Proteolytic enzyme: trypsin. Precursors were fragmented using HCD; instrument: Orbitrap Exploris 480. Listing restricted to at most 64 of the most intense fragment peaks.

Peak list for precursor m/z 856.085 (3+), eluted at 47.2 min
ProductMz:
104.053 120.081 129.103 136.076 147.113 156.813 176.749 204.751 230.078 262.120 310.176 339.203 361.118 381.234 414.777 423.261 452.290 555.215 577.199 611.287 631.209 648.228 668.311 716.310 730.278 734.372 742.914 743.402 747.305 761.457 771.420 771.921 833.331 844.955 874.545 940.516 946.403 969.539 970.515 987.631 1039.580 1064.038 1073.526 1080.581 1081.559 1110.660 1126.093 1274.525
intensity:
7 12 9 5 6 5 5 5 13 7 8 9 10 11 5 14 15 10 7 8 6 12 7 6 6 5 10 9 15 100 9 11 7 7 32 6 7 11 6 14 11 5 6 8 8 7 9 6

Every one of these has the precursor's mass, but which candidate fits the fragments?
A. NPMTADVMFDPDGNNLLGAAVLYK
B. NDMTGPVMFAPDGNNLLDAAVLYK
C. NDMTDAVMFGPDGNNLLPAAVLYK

Which one? C, NDMTDAVMFGPDGNNLLPAAVLYK. Totals of matched b and y ions: 3 for A, 5 for B and 15 for C.

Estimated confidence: 99%
Fragment annotation: 761.457 y(7); 874.545 y(8); 747.305 b(7); 452.290 int. PAAVL; 423.261 y(3); 987.631 y(9); 230.078 b(2); 120.081 imm F; 648.228 b(6); 381.234 y(7)(2+); 771.921 y(15)(2+) iso1; 361.118 b(3); 742.914 y(14)(2+); 771.420 y(15)(2+); 339.203 int. PAAV; 129.103 y(1)-H2O; 310.176 y(2); 104.053 imm M; 844.955 y(16)(2+); 577.199 b(5); 730.278 b(7)-NH3; 147.113 y(1); 631.209 b(6)-NH3; 136.076 imm Y